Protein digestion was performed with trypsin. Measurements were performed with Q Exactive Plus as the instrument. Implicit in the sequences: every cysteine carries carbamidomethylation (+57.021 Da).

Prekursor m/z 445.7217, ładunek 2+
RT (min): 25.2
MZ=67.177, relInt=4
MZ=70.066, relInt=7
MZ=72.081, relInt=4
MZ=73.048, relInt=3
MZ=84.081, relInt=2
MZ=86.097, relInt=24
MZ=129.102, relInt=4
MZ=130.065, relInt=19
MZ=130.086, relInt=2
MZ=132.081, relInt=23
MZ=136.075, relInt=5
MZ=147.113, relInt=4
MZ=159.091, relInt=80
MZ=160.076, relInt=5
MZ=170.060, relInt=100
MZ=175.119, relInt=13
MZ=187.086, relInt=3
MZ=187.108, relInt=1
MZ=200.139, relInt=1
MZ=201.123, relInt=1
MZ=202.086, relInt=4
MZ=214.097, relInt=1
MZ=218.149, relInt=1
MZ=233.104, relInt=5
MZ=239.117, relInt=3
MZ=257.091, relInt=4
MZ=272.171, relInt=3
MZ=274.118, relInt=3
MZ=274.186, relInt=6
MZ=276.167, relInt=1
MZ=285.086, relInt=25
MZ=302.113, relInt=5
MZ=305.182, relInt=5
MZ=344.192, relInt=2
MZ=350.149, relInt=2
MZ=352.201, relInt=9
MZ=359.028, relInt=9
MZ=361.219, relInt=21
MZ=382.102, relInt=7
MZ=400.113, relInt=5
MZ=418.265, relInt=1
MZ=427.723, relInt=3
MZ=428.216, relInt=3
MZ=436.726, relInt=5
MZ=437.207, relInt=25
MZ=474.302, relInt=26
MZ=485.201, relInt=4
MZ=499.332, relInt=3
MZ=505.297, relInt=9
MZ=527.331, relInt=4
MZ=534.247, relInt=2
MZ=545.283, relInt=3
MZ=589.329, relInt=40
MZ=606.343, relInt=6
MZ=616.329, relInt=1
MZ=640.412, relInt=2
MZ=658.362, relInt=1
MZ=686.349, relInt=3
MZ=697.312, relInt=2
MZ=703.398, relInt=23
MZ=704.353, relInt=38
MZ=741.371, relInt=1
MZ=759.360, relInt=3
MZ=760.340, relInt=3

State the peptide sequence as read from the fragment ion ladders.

With m/z 445.7217 and charge 2+, the precursor has a neutral mass of 889.429 Da.

In the y series, reading runs from the C-terminus and begins at water plus a proton (19.018):
y1 175.119: +156.101 = R
y2 274.186: +99.067 = V
y3 361.219: +87.033 = S
y4 474.302: +113.083 = L/I
y5 589.329: +115.027 = D
y6 704.353: +115.024 = D
From the final y ion to the full peptide (MH+): 186.08 = W

The spectrum matches WDDLSVR, whose calculated mass is 889.429 Da. Caveat: nothing in these steps tells L from I.

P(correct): 0.99
Explained peaks: imm. W 159.091, y5 589.329, y6 704.353, y4 474.302, precursor-NH3²⁺ 437.207, imm. L/I 86.097, y3 361.219, y1 175.119, y2 274.186, b2 302.113, imm. V 72.081, y6-H2O 686.349, a2 274.118, y3-NH3 344.192, int LS 201.123, int SV 187.108